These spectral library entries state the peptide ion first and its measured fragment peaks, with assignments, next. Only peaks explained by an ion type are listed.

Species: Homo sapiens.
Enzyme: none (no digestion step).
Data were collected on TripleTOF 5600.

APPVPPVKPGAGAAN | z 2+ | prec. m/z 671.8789
- 978.5410 ... 999 [y11]
- 266.1460 ... 431 [b3]
- 422.2730 ... 342 [internal-PPVK]
- 1174.6630 ... 308 [y13]
- 636.3590 ... 244 [y14++]
- 557.2730 ... 234 [y7]
- 961.5000 ... 232 [y11-NH3]
- 141.1030 ... 211 [a2]
- 489.7660 ... 152 [y11++]
- 1157.6169 ... 151 [y13-NH3]
- 685.3660 ... 112 [y8]
- 325.2220 ... 101 [internal-PVK]
- 1139.6570 ... 100 [b13]
- 1077.6071 ... 97 [y12]
- 864.4510 ... 89 [y10-NH3]
- 425.2130 ... 72 [internal-PGAGAA]
- 354.1820 ... 69 [internal-PGAGA]
Conf.: 0.99